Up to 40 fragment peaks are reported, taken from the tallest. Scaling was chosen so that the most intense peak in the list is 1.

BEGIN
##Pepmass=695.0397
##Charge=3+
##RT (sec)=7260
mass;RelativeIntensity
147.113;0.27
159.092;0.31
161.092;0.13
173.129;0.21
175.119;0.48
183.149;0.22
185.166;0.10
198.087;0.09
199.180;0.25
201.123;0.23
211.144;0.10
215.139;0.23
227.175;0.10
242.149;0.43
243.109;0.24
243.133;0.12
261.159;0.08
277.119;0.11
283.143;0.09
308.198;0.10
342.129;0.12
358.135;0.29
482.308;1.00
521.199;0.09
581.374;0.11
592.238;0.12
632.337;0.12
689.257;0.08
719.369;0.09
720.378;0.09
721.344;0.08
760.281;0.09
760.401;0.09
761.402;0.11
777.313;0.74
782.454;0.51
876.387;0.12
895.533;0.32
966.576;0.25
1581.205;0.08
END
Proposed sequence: [+57.0215]-ANDYANAVLQALSNVPPLR (confidence 70%)
Peak identities: 482.308 y4; 777.313 b7; 782.454 y7; 175.119 y1; 242.149 internal LQ; 895.533 y8; 358.135 b3; 966.576 y9; 243.109 b2; 201.123 internal LS; 183.149 internal PL-CO; 173.129 internal LS-CO; 876.387 b8; 592.238 b5; 581.374 y5; 308.198 internal PPL; 211.144 internal PL; 521.199 b4; 760.281 b7-NH3; 689.257 b6-NH3

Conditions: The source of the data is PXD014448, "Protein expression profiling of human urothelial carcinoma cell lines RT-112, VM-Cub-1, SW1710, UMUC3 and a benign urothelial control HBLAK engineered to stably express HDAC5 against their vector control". The sample originates from Homo sapiens. Experimental condition: strain: UM-UC-3; material: cultured cells; genotype: HDAC5 overexpression (lentiviral); health: urothelial carcinoma; medium: DMEM GlutaMAX with 10% fetal calf serum. Digestion enzyme: trypsin. Fragmentation was carried out by HCD, with Q Exactive as the instrument.